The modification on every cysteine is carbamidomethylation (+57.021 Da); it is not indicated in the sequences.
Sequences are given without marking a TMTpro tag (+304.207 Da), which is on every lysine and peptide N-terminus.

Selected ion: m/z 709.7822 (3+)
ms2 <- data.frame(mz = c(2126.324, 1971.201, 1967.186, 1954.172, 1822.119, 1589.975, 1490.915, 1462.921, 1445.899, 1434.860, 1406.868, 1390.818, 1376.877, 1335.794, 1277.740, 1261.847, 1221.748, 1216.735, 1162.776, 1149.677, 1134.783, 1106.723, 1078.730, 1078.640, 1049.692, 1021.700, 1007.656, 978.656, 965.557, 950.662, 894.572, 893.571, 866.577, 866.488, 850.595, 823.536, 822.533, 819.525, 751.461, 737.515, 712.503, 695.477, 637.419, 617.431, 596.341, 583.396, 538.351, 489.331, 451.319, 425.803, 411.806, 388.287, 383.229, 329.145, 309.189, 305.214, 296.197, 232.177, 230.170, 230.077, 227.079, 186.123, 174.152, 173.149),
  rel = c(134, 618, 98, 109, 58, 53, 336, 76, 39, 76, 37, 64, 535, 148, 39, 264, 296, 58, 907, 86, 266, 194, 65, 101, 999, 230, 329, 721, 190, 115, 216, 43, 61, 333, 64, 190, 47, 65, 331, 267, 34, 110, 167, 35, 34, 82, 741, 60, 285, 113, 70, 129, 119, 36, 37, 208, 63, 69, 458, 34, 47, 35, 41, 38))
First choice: KLQALVDNVSK [0.99]
Monoisotopic mass: 2126.3245 Da | Explained intensity: 64% | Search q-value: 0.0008 | Neutral mass: 2126.325 Da
Interpreted peaks:
int(DN) 230.077
intact tag 305.214
int(VDN) 329.145
b2++ 425.803
y1 451.319
y2 538.351
y3 637.419
b1 737.515
y4 751.461
b2 850.595
y5 866.488
a3 950.662
y6 965.557
b3 978.656
a4 1021.700
b4 1049.692
y7 1078.640
a5 1134.783
y8 1149.677
b5 1162.776
b6 1261.847
y9 1277.740
b7 1376.877
y10 1390.818
a8 1462.921
b8 1490.915
b9 1589.975

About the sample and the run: Peptides were generated by digestion with trypsin. The instrument in this experiment was Orbitrap Exploris 480. Where isotope peaks gave a fragment's charge, it was converted to its singly charged m/z.